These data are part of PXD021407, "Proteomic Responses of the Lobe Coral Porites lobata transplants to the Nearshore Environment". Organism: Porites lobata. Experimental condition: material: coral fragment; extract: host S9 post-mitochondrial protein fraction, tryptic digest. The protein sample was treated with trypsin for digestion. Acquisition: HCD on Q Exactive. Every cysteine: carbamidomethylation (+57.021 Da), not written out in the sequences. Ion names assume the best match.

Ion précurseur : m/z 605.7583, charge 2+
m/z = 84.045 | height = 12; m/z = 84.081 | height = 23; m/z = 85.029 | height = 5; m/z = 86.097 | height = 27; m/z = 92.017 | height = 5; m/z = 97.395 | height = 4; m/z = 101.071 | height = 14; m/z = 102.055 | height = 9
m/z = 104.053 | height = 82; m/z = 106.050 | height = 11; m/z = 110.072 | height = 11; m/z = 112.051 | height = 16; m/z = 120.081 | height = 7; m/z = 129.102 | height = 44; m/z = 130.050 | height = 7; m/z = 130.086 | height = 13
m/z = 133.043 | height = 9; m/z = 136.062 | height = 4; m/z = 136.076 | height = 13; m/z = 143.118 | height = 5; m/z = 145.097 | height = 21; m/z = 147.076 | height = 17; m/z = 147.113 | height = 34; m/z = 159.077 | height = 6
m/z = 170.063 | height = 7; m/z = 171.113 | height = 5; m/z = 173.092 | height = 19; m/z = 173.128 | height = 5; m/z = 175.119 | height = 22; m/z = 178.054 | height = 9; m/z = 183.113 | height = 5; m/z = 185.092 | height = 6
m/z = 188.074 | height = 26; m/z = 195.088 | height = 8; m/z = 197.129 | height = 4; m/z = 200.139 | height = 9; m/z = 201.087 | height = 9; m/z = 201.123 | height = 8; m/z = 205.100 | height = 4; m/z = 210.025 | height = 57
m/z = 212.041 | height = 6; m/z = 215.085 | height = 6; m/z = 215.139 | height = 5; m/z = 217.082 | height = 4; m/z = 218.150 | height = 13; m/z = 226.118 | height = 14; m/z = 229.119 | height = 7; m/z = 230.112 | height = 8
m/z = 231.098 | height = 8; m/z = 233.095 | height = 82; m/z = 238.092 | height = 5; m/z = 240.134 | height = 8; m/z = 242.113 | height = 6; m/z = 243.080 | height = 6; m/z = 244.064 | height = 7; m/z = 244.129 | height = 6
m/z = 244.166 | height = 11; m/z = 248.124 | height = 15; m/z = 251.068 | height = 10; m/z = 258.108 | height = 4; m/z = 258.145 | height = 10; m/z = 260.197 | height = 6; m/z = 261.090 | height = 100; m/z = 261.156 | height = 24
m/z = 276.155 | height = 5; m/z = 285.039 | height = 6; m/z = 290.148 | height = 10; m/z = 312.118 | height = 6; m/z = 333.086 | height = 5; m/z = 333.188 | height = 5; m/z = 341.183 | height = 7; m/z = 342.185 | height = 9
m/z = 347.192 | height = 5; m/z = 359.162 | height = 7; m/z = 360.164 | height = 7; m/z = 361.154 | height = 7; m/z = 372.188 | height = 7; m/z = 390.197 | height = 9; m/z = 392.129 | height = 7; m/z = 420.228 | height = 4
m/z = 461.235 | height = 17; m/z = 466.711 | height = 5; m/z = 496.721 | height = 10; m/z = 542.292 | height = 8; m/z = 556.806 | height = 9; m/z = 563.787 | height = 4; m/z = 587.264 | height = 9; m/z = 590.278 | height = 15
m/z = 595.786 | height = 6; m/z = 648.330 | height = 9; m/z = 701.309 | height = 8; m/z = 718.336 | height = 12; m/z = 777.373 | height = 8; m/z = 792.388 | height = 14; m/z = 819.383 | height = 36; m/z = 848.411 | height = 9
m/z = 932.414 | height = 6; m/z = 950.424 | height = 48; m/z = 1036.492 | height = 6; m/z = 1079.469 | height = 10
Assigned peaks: y1 +K 147.113, y2 +N 261.156, y3 +E 390.197, y4 +A 461.235, y5 +E 590.278, y6 +Q 718.336, y7 +T 819.383, y8 +M 950.424, y9 +E 1079.469, b2 +ME 261.090, b3 +M 392.129, y1-H2O 129.102, y1-NH3 130.086, y2-NH3 244.129, y3-H2O 372.188, y6-NH3 701.309, y8-H2O 932.414, y8-H2O^2+ 466.711, b2-H2O 243.080, a2 233.095, int(MTQ) 361.154, imm(E-H2O) 84.045, imm(K-NH3) 84.081, imm(Q) 101.071, imm(E) 102.055, imm(M) 104.053
Rank 1: MEMTQEAENK [0.99]
Modifications: none; Chemical formula: C47H79N13O20S2; Precursor mass error: +1.2 ppm; Source protein: Perilipin (PLOB_00000791, A0ABN8N6X8); Organism: Porites lobata; Neutral mass: 1209.502 Da; Cleavage: one end was not made by the enzyme